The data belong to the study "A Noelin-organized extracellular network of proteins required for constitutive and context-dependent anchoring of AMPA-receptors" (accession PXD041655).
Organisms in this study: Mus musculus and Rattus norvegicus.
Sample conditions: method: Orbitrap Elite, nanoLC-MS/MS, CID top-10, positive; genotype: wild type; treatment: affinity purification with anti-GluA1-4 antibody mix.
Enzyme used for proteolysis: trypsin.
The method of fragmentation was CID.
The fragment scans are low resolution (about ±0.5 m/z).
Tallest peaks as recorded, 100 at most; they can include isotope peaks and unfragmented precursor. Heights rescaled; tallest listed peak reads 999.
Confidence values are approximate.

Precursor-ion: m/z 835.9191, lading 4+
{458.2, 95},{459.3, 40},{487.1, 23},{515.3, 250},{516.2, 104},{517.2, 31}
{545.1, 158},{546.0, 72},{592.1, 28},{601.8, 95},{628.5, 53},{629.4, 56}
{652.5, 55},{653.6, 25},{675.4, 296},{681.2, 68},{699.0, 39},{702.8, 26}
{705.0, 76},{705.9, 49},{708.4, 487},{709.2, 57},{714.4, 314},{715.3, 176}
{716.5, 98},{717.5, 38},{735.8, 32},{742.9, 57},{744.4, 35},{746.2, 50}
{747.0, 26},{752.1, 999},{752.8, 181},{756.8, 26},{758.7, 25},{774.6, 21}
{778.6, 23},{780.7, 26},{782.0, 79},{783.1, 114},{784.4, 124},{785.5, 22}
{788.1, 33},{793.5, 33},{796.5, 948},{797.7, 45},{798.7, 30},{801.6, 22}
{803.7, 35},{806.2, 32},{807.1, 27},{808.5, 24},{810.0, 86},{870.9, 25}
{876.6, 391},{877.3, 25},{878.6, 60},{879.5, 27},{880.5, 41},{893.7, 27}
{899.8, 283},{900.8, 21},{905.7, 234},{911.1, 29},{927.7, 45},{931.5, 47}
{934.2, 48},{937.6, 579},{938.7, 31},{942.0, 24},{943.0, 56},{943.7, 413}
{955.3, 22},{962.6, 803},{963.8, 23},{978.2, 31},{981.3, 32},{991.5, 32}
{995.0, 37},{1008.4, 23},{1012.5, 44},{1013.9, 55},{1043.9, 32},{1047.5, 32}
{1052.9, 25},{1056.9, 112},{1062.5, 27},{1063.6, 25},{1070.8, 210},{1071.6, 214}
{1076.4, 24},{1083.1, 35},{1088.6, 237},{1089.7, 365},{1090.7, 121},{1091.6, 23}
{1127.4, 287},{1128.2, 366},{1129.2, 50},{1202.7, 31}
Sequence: KASNPAGSGPNHHAPQLSSDSVLPLYSLGPGER (99%)
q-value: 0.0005
From protein: Adenylate cyclase type 8 (Adcy8, P97490)
Protein positions: 65-97
Protein's organism: Mus musculus
Precursor neutral mass: 3339.647 Da
Order taken from the database: K1-S18, S19-V22, L25-L28, P30-R33
Fragment matches:
y4	458.2
y4 iso1	459.3
y5	515.3
y5 iso1	516.2
y10++	545.1
b22+++	714.4
y14++ or b23+++	752.1
b24+++	784.4
b18++	876.6
y9	991.5
b22++	1070.8
y10-NH3 or y32+++	1071.6
y10	1088.6
b23++	1127.4